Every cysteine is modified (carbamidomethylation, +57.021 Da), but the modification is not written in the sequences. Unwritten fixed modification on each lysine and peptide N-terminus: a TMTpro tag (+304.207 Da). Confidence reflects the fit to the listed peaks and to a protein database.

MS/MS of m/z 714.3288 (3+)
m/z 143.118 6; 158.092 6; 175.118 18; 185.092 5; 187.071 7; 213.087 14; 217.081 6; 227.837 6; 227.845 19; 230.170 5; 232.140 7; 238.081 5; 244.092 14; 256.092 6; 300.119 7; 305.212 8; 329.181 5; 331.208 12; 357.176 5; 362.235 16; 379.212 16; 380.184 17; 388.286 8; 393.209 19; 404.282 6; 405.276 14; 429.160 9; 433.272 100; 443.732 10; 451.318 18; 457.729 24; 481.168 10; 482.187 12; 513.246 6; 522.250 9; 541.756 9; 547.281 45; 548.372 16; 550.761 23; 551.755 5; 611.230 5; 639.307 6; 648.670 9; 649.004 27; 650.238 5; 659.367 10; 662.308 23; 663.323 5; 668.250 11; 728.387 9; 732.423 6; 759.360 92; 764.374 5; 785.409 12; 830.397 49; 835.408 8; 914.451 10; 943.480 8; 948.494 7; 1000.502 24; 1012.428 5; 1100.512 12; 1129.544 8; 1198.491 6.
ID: GAPES(+79.97)GEEGLAPDSEVGR (prob. 99%)
Error: -0.0 ppm; Cleavages seen: 13 of 17; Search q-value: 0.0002; Protein: Transcriptional repressor RHIT (ZNF205, O95201); Neutral mass: 2139.965 Da
Marked peaks:
y1-NH3: 158.092
y1: 175.118
int. PD-CO: 185.092
int. GE: 187.071
int. PD: 213.087
int. SE: 217.081
y2: 232.140
int. PDS: 300.119
cleaved tag: 305.212
y3: 331.208
b1: 362.235
y7²⁺: 380.184
a2: 405.276
int. PDSE: 429.160
b2: 433.272
y5: 547.281
b4: 659.367
y6: 662.308
b5-H3PO4: 728.387
y7: 759.360
b6-H3PO4: 785.409
y8: 830.397
b7-H3PO4: 914.451
y9: 943.480
y10: 1000.502
b7: 1012.428
b9-H3PO4: 1100.512
y11: 1129.544
b9: 1198.491

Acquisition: The sample was obtained from Homo sapiens. Sample conditions: method: TMTpro 18-plex, Orbitrap HCD MS2. Peptides were produced with trypsin as the protease. Spectra were acquired by HCD fragmentation.